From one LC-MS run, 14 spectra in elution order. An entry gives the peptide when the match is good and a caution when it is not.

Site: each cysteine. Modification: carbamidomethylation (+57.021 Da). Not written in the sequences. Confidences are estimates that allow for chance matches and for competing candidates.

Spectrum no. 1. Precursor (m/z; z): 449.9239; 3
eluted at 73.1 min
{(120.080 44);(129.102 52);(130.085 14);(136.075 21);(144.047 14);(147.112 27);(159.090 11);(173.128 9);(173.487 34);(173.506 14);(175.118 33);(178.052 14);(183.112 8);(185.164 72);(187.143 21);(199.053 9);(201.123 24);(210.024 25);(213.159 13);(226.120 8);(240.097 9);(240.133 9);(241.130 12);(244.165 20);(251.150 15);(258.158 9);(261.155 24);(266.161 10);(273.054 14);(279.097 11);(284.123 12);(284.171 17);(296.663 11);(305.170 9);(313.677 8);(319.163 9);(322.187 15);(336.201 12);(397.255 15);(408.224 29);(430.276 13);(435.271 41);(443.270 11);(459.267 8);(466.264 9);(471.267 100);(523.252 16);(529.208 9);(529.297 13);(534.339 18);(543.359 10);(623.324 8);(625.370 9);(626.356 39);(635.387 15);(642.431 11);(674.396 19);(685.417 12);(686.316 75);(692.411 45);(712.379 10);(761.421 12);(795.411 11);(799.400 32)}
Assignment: TRVNPSGTVLFR selected as M+1, near certain, 99%
Theoretical neutral mass: 1345.7466 Da; Bonds covered: 8 of 11
Fragment ions: 120.080: immonium F; 175.118: y1; 241.130: b2-NH3; 258.158: b2; 322.187: y2; 435.271: y3; 443.270: a4; 471.267: b4; 534.339: y4; 635.387: y5; 674.396: y6-H2O; 692.411: y6; 712.379: b7; 795.411: b8-H2O

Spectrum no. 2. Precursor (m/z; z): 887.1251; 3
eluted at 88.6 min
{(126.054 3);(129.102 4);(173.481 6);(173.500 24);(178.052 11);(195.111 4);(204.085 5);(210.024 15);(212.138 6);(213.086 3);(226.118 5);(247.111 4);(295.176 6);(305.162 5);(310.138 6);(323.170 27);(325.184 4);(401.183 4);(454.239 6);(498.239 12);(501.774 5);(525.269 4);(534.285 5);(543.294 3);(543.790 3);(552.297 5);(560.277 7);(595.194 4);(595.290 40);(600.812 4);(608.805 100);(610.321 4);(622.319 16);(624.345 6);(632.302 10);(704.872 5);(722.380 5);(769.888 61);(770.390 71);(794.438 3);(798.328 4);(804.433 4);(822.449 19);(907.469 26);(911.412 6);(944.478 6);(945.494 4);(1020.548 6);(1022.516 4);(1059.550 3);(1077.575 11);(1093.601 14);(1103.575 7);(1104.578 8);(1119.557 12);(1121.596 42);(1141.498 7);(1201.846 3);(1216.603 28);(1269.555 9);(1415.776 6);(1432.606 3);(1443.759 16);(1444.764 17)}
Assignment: RPTTPAPTPTTPPQPPDPSKPPPGPM, very likely, 90%
Theoretical neutral mass: 2658.3476 Da; Precursor error: +2.2 ppm; Bonds covered: 11 of 25
Fragment ions: 195.111: int PP; 213.086: int PD; 226.118: int PQ; 247.111: y2; 310.138: int PPD; 323.170: int PPQ; 401.183: y4; 454.239: y9^2+; 498.239: y5; 501.774: b10-H2O^2+; 525.269: int PDPSK; 552.297: b11-H2O^2+; 560.277: y11^2+; 595.290: y6; 608.805: y12^2+; 622.319: int PTTPPQ; 624.345: b6; 632.302: int PPQPPD; 722.380: b14^2+; 769.888: y15^2+; 770.390: y15^2+ 13C; 804.433: b8-H2O; 822.449: b8; 907.469: y9; 1020.548: b10; 1093.601: a11; 1103.575: b11-H2O; 1104.578: b11-NH3; 1119.557: y11; 1121.596: b11; 1216.603: y12; 1443.759: b14; 1444.764: b14 13C

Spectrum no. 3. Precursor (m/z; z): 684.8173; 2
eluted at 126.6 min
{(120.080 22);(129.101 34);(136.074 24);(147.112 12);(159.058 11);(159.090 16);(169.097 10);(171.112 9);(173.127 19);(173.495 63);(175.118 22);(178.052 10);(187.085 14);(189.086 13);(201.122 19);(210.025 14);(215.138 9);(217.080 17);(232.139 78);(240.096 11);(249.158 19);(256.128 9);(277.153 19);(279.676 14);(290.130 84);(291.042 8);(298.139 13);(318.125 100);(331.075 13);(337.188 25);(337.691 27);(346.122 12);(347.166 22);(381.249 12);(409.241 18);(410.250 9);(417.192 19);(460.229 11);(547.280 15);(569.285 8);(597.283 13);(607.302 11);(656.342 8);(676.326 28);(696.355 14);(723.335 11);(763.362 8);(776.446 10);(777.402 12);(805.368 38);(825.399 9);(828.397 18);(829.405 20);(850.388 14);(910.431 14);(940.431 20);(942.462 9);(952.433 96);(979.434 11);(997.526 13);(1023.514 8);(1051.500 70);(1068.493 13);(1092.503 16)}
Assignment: MWVFEETVN[+0.9840]GR, near certain, 99%
Theoretical neutral mass: 1367.6180 Da; Precursor error: +1.5 ppm; Bonds covered: 8 of 10
Fragment ions: 120.080: immonium F; 159.090: immonium W; 173.127: int TV-CO; 175.118: y1; 201.122: int TV; 232.139: y2; 290.130: a2; 318.125: b2; 347.166: y3; 417.192: b3; 547.280: y5; 676.326: y6; 805.368: y7; 952.433: y8; 1051.500: y9

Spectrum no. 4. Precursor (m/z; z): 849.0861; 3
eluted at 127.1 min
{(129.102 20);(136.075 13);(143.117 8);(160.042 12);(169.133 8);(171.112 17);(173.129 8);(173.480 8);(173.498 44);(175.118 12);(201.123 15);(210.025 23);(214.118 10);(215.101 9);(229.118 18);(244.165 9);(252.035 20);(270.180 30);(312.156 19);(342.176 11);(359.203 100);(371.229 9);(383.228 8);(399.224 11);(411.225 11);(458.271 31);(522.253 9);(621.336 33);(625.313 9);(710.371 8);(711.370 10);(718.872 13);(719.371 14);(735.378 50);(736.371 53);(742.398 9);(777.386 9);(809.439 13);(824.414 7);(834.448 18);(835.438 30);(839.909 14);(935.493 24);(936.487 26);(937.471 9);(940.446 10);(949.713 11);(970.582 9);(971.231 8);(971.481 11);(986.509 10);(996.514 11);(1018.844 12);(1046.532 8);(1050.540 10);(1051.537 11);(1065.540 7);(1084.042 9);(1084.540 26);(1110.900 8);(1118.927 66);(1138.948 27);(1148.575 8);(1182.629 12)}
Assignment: GLVEPVDVVDN[+0.9840]ADGTQTVNYVPSR, long shot, 35%
Fragment ions: 136.075: immonium Y; 143.117: a2; 171.112: b2; 175.118: y1; 270.180: b3; 312.156: int PVD; 342.176: y3-NH3; 359.203: y3; 371.229: a4; 399.224: b4; 411.225: int PVDV; 458.271: y4; 621.336: y5; 710.371: b7; 735.378: y6; 809.439: b8; 834.448: y7; 935.493: y8; 1046.532: y9-NH3

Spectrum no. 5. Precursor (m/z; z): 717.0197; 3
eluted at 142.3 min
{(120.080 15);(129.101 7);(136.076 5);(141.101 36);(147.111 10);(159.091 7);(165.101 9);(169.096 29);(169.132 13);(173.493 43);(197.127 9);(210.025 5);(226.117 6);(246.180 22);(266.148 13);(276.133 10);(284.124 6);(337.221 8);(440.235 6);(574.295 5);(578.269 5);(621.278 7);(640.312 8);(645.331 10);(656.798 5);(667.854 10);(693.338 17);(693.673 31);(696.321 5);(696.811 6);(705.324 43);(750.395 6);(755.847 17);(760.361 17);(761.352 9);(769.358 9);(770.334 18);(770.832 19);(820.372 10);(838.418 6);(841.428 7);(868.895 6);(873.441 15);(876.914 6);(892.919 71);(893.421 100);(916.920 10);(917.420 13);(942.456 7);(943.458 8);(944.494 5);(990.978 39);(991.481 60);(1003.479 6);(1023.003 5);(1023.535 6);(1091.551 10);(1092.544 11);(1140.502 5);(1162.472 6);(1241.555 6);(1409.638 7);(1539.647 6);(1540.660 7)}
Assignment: APPVPGAVSGGSGEVDELFDVK with a sodium ion in place of a proton (+21.982 Da); the site is not settled, toss-up, 40%
Fragment ions: 120.080: immonium F; 129.101: y1-H2O; 141.101: a2; 147.111: y1; 169.096: b2; 226.117: int PGA; 246.180: y2; 266.148: b3; 578.269: y10-NH3^2+; 621.278: y11-H2O^2+; 693.338: y21^3+; 693.673: y21^3+ 13C; 750.395: y6; 892.919: y18^2+; 893.421: y18^2+ 13C; 942.456: y19^2+; 990.978: y20^2+; 991.481: y20^2+ 13C; 1241.555: y11-H2O

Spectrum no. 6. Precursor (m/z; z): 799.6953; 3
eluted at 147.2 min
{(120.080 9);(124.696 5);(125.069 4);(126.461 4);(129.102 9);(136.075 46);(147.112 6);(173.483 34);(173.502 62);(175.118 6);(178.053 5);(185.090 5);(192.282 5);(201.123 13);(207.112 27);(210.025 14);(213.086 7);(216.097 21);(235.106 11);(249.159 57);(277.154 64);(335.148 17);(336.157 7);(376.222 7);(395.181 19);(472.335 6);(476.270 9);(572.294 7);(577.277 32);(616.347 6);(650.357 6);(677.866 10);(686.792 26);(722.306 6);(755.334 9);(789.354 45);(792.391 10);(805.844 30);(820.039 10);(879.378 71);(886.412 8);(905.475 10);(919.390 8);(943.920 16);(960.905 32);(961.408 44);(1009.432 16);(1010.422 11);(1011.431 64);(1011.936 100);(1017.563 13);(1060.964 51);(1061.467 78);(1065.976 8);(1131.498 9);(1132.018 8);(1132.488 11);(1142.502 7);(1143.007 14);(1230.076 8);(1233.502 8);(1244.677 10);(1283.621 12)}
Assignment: LYVTYFGGDEAAGLEPDLECR and a sodium ion in place of a proton (+21.982 Da), position not fixed by the fragments, very likely, 90%
Fragment ions: 120.080: immonium F; 136.075: immonium Y; 175.118: y1; 185.090: int PD-CO; 201.123: int VT; 213.086: int PD; 249.159: a2; 277.154: b2; 335.148: y2; 376.222: b3; 395.181: y6^2+; 577.277: y4; 789.354: y6; 805.844: y15^2+; 879.378: y16^2+; 960.905: y17^2+; 961.408: y17^2+ 13C; 1011.431: y18^2+; 1011.936: y18^2+ 13C; 1060.964: y19^2+; 1061.467: y19^2+ 13C; 1142.502: y20^2+; 1143.007: y20^2+ 13C

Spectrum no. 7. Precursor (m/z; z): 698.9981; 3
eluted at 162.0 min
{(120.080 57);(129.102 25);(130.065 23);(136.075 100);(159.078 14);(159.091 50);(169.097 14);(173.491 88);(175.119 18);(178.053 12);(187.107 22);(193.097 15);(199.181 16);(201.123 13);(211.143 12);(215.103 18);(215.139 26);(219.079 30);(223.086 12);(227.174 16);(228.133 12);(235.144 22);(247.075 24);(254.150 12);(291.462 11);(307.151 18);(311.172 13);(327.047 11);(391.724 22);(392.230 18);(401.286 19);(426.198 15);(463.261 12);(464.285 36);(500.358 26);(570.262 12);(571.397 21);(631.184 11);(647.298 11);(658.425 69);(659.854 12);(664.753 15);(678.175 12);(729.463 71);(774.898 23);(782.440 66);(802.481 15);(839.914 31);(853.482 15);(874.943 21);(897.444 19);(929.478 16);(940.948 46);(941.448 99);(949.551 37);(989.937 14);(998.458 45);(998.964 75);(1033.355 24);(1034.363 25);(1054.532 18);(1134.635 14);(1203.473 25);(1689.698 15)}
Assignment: VDSDMNDAYLGYASAVILR, carrying a sodium ion in place of a proton (+21.982 Da) at an undetermined site, very likely, 90%
Fragment ions: 136.075: immonium Y; 175.119: y1; 187.107: a2; 215.103: b2; 401.286: y3; 500.358: y4; 571.397: y5; 658.425: y6; 729.463: y7; 839.914: y15^2+; 940.948: y17^2+; 941.448: y17^2+ 13C; 949.551: y9; 989.937: y18-NH3^2+; 998.458: y18^2+; 998.964: y18^2+ 13C; 1033.355: b9; 1034.363: b9 13C; 1203.473: b11

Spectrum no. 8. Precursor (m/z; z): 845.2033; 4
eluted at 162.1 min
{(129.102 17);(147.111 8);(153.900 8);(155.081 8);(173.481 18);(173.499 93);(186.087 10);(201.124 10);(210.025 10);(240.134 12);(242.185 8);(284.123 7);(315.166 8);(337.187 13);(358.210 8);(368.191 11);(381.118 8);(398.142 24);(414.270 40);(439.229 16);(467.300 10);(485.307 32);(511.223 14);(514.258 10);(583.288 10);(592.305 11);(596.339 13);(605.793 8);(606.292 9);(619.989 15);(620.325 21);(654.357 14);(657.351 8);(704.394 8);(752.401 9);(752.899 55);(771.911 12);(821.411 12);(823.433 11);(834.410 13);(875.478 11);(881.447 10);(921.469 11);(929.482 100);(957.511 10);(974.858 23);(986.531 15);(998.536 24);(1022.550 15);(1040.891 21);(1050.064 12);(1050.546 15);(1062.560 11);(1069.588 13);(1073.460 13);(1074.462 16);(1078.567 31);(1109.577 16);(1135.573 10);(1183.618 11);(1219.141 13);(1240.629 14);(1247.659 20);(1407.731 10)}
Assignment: no reliable match

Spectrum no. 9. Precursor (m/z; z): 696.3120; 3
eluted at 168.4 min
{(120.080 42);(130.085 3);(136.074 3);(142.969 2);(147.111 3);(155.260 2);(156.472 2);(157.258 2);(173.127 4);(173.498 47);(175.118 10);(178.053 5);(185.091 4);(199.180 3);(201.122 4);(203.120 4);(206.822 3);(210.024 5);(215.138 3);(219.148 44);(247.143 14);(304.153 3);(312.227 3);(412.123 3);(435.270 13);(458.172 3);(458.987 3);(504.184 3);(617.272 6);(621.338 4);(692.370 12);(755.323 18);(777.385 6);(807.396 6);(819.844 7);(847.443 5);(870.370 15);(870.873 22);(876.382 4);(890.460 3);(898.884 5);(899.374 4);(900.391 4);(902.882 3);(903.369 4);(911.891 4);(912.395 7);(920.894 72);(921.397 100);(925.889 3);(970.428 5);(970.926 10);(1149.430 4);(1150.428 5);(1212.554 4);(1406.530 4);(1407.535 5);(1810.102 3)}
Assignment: FVTTEFEPCFDAADFIR with a sodium ion in place of a proton (+21.982 Da); the site is not settled, very likely, 90%
Fragment ions: 120.080: immonium F; 173.127: int VT-CO; 175.118: y1; 201.122: int VT; 219.148: a2; 247.143: b2; 435.270: y3; 621.338: y5; 692.370: y6; 755.323: y12^2+; 807.396: y7; 819.844: y13^2+; 870.370: y14^2+; 870.873: y14^2+ 13C; 876.382: b7; 911.891: y15-H2O^2+; 912.395: y15-H2O^2+ 13C; 920.894: y15^2+; 921.397: y15^2+ 13C; 970.428: y16^2+; 970.926: y16^2+ 13C

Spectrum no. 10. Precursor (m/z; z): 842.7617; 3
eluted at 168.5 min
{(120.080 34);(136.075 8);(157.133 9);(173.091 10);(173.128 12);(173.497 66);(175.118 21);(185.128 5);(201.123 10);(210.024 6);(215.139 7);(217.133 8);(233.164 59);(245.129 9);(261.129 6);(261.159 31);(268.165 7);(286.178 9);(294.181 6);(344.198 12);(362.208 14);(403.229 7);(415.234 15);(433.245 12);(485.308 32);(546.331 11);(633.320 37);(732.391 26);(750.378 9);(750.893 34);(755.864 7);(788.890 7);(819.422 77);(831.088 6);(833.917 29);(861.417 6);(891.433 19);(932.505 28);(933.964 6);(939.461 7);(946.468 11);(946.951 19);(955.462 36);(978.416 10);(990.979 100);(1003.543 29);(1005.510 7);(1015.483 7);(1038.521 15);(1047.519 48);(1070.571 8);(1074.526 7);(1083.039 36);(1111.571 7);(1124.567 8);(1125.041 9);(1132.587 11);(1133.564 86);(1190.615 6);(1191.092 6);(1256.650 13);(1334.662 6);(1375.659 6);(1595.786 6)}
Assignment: FLTALAQDGVINEEALSVTELDR with a sodium ion in place of a proton (+21.982 Da) (unlocalised), very likely, 90%
Fragment ions: 120.080: immonium F; 157.133: int AL-CO; 173.091: int TA; 173.128: int LS-CO; 175.118: y1; 185.128: int AL; 201.123: int LS; 215.139: int LT; 233.164: a2; 261.159: b2; 268.165: int LTA-H2O; 286.178: int LTA; 344.198: b3-H2O; 362.208: b3; 403.229: y3; 415.234: b4-H2O; 433.245: b4; 546.331: b5; 633.320: y5; 732.391: y6; 819.422: y7; 891.433: y16^2+; 932.505: y8; 939.461: b9; 946.951: y17-NH3^2+; 955.462: y17^2+; 990.979: y18^2+; 1003.543: y9; 1038.521: b10; 1047.519: y19^2+; 1074.526: y20-NH3^2+; 1083.039: y20^2+; 1124.567: y21-H2O^2+; 1125.041: y21-NH3^2+; 1132.587: y10; 1133.564: y21^2+; 1375.659: y12

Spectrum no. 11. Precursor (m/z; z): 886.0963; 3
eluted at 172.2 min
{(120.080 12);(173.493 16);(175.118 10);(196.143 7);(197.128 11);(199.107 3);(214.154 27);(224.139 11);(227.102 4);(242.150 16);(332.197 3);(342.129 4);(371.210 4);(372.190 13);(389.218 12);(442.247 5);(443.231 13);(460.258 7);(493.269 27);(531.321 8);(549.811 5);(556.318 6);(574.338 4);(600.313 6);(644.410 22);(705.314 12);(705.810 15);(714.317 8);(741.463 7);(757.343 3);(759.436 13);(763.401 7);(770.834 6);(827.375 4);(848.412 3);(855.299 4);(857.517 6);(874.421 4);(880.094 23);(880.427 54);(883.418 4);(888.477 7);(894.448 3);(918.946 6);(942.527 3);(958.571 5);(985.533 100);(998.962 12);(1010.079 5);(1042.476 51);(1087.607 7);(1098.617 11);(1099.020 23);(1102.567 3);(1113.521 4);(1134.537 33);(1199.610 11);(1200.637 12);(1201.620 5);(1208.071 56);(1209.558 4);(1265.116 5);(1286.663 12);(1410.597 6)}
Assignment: QLFALSCAAEEQGMLPEDLSGVIR with a sodium ion in place of a proton (+21.982 Da) (unlocalised), very likely, 90%
Fragment ions: 120.080: immonium F; 175.118: y1; 199.107: int PE-CO; 214.154: a2; 224.139: b2-H2O; 227.102: int PE; 242.150: b2; 332.197: int LFA; 342.129: int PED; 371.210: b3-H2O; 372.190: b3-NH3; 389.218: b3; 442.247: b4-H2O; 443.231: b4-NH3; 460.258: b4; 493.269: y9^2+; 531.321: y5; 549.811: y10^2+; 556.318: b5-NH3; 644.410: y6; 759.436: y7; 763.401: y14-H2O^2+; 874.421: b8-NH3; 880.094: prec-H2O^3+; 880.427: prec-NH3^3+; 883.418: y16^2+; 888.477: y8; 918.946: y17^2+; 985.533: y9; 998.962: y18^2+; 1042.476: y19^2+; 1098.617: y10; 1099.020: y20^2+; 1134.537: y21^2+; 1208.071: y22^2+; 1286.663: y12; 1410.597: b13-NH3

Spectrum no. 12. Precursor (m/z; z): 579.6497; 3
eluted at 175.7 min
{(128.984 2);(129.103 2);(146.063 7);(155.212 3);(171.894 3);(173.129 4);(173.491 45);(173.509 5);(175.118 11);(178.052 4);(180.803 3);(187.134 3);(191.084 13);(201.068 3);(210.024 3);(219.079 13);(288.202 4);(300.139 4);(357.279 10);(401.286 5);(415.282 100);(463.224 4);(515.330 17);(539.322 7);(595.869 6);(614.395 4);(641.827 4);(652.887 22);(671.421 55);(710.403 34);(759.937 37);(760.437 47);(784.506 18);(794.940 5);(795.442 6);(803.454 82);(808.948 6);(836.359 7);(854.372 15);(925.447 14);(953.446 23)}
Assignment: unknown

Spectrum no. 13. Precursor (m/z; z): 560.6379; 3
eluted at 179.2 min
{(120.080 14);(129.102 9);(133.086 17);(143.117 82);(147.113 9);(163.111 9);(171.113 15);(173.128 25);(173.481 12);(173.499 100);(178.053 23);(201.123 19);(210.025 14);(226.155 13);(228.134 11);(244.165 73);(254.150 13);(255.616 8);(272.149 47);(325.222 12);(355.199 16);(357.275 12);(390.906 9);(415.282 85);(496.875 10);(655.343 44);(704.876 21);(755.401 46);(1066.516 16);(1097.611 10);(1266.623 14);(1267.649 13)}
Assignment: GLTVVQAFQELVEPK with a sodium ion in place of a proton (+21.982 Da) (unlocalised), toss-up, 40%
Fragment ions: 120.080: immonium F; 129.102: y1-H2O; 143.117: a2; 147.113: y1; 171.113: b2; 173.128: int TV-CO; 201.123: int TV; 226.155: y2-H2O; 228.134: int VQ; 244.165: y2; 254.150: b3-H2O; 355.199: y3-H2O; 655.343: y11^2+; 704.876: y12^2+; 755.401: y13^2+

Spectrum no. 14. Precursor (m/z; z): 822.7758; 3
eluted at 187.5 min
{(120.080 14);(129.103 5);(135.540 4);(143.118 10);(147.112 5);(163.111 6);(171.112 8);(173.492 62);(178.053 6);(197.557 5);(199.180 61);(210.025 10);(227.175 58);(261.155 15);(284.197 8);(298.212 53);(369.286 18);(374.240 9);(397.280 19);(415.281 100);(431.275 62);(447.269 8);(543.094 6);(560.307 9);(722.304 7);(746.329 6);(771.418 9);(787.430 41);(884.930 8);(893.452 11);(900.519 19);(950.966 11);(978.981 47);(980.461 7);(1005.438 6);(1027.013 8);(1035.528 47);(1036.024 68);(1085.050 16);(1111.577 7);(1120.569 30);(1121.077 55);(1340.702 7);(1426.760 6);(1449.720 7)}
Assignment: LIAVIGDEDTVTGFLLGGIGELNK with a sodium ion in place of a proton (+21.982 Da); the site is not settled, toss-up, 40%
Fragment ions: 120.080: immonium F; 129.103: y1-H2O; 143.118: int AV-CO; 147.112: y1; 171.112: int AV; 199.180: a2; 227.175: b2; 261.155: y2; 284.197: int IAV; 298.212: b3; 369.286: a4; 374.240: y3; 397.280: b4; 560.307: y5; 787.430: y8; 900.519: y9; 978.981: y19^2+; 1027.013: y20-NH3^2+; 1035.528: y20^2+; 1036.024: y20^2+ 13C; 1085.050: y21^2+; 1111.577: y22-H2O^2+; 1120.569: y22^2+; 1121.077: y22^2+ 13C

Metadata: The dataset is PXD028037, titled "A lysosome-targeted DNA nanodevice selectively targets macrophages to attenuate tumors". Biological source: Mus musculus. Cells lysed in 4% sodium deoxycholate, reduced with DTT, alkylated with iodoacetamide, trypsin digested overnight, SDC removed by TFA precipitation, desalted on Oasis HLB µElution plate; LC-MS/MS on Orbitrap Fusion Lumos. The digestion used trypsin. The spectra come from Orbitrap Fusion Lumos, and fragmentation was by HCD.